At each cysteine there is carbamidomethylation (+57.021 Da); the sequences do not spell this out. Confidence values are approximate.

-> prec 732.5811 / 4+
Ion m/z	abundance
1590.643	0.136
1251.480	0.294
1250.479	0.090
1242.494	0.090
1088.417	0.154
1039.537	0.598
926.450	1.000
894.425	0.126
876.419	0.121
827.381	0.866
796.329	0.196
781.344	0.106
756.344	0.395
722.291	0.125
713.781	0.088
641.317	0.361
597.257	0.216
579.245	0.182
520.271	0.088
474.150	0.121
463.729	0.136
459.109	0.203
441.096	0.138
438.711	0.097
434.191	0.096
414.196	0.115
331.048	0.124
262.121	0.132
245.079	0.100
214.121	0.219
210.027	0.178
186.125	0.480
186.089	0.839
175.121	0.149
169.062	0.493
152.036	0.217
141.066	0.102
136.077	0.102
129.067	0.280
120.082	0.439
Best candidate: GQFNSPHGFCLGNDEDIIVADTNNHR
How sure: fairly high
Alternatives: none found
Mods: only the fixed ones
Molecular formula: C123H183N39O43S
Calculated monoisotopic mass: 2926.3053 Da
Backbone bonds with an ion: 7 of 25
Protein match: Brain tumor protein-like (LOC113508404, A0A7E5X1Z5)
Organism: Trichoplusia ni
Observed mass: 2926.295 Da
Fragment matches: 175.121 y1, 641.317 y5, 756.344 y6, 827.381 y7, 414.196 y7^2, 926.450 y8, 463.729 y8^2, 1039.537 y9, 520.271 y9^2, 186.089 b2, 262.121 y4-17^2, 169.062 b2-17, 245.079 DE internal, 474.150 NDED internal, 120.082 immonium F

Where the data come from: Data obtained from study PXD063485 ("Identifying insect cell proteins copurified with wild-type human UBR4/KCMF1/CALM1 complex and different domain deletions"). Species: Trichoplusia ni. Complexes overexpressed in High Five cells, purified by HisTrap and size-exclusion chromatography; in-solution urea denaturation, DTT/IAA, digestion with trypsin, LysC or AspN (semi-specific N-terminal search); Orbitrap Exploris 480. Recorded for this sample: strain: High Five cells; material: purified recombinant human UBR4/KCMF1/CALM1 complex with copurified insect proteins; extract: HisTrap affinity and size-exclusion purification. Protease used: trypsin. Precursors were fragmented using HCD; instrument: Orbitrap Exploris 480.